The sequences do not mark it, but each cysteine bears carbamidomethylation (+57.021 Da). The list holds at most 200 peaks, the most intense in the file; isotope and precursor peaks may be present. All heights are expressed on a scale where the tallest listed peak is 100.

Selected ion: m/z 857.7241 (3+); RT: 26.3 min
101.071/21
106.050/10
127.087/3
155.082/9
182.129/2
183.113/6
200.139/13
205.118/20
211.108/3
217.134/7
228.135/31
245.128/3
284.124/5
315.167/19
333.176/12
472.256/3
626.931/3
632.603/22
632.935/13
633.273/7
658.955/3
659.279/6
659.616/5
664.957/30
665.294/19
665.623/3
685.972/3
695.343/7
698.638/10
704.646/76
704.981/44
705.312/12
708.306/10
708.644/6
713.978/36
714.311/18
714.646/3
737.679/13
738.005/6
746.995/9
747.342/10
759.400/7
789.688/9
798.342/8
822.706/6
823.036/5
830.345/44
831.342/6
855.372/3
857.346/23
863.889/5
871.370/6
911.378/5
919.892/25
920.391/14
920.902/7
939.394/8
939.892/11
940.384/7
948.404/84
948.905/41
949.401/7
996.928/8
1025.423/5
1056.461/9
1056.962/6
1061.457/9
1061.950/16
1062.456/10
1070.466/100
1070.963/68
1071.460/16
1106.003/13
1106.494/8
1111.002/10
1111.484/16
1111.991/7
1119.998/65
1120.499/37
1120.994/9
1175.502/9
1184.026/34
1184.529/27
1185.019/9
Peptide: GPEDNQGQQAPHHQAGGEGPFVQVS
Probability correct: 99%
Alternative assignments: none in contention
PTMs: none; Monoisotopic mass: 2570.1534 Da; Precursor error: -1.2 ppm; Share of listed intensity explained: 59%; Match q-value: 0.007; Protein match: Alveolin domain containing intermediate filament IMC4 (BN1205_024040, A0A0F7UX90); Cleavage: one end was not made by the enzyme
Ions assigned: y1 = 106.050 | y2 = 205.118 | y3 = 333.176 | b2 = 155.082 | b3 = 284.124 | b10 = 1025.423 | b15²⁺ = 798.342 | b17²⁺ = 855.372 | b18²⁺ = 919.892 | b19²⁺ = 948.404 | b20²⁺ = 996.928 | b21²⁺ = 1070.466 | b22²⁺ = 1119.998 | b23²⁺ = 1184.026 | y3-H2O = 315.167 | b18-NH3²⁺ = 911.378 | b19-H2O²⁺ = 939.394 | b19-NH3²⁺ = 939.892 | b21-H2O²⁺ = 1061.457 | b21-NH3²⁺ = 1061.950 | b22-H2O²⁺ = 1111.002 | b22-NH3²⁺ = 1111.484 | a2 = 127.087 | int(VQ-CO) = 200.139 | int(PF-CO) = 217.134 | int(VQ) = 228.135 | int(PF) = 245.128 | int(PFVQ) = 472.256 | immonium Q = 101.071 | b18²⁺ isotope = 920.391 | b19²⁺ isotope = 948.905 | b19²⁺ 2nd isotope = 949.401 | b21-NH3²⁺ isotope = 1062.456 | b21²⁺ isotope = 1070.963 | b21²⁺ 2nd isotope = 1071.460 | b22-NH3²⁺ isotope = 1111.991 | b22²⁺ isotope = 1120.499 | b22²⁺ 2nd isotope = 1120.994 | b23²⁺ isotope = 1184.529

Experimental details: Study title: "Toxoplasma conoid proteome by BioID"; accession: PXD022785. Material from Toxoplasma gondii RH was analysed. The sample: strain: RH Δku80 TATi; material: tachyzoites; treatment: biotin; dose: 150 µM; time: 24 h; medium: ED1 medium in human foreskin fibroblasts; extract: streptavidin pulldown. The proteins underwent trypsin digestion. For these measurements the instrument was Q Exactive.